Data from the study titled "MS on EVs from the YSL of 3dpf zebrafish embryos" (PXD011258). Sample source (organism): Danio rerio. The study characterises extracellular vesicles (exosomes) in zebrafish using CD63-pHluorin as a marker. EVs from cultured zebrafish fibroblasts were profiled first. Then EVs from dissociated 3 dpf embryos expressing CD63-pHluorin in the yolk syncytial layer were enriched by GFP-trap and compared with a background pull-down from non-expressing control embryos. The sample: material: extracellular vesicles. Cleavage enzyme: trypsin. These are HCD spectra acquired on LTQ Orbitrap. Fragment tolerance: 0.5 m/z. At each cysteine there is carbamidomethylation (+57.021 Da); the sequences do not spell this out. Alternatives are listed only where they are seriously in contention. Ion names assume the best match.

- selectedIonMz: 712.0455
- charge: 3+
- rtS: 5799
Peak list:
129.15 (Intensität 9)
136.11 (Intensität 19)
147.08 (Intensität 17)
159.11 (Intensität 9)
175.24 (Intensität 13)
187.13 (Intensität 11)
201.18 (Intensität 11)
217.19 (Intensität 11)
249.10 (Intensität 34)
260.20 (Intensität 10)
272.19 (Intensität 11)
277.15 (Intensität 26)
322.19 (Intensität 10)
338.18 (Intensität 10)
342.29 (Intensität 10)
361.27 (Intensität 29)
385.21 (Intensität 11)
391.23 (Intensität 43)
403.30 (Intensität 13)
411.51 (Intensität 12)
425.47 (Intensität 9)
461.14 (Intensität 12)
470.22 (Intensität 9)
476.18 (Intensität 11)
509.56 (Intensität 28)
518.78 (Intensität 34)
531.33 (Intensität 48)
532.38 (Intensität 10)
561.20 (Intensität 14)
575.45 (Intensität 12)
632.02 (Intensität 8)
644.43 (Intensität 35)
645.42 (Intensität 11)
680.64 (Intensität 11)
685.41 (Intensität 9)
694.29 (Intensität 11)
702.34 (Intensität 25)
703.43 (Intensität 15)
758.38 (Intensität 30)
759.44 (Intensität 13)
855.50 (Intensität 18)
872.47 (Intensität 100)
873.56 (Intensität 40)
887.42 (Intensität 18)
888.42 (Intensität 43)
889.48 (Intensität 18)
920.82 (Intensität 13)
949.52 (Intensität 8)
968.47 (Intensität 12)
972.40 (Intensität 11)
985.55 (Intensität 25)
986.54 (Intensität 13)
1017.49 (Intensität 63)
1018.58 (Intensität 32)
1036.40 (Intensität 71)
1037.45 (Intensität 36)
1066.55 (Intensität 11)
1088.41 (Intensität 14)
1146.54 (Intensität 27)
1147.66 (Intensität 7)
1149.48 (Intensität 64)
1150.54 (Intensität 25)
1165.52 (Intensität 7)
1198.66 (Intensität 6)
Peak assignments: 147.08 -> y1, 260.20 -> y2, 361.27 -> y3, 531.33 -> y5, 644.43 -> y6, 758.38 -> y7, 872.47 -> y8, 985.55 -> y9, 201.18 -> b2, 461.14 -> b8^2, 1036.40 -> b9, 518.78 -> b9^2, 1149.48 -> b10, 575.45 -> b10^2, 632.02 -> b11^2, 887.42 -> b16^2, 855.50 -> y8-NH3, 136.11 -> imm. Y, 532.38 -> y5 13C, 645.42 -> y6 13C, 759.44 -> y7 13C, 873.56 -> y8 13C, 986.54 -> y9 13C, 1037.45 -> b9 13C, 1150.54 -> b10 13C
Sequence: VTTHM[Oxidation]YTADLINNIGITLK (confidence 99%)
Mods: oxidation on M5 | Error: +0.3 ppm | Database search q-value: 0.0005 | Source protein: Apolipoprotein B-100 (apoba, A0A8N7T7N7) | Location: 2790-2808 | Species: Danio rerio | Observed mass: 2133.115 Da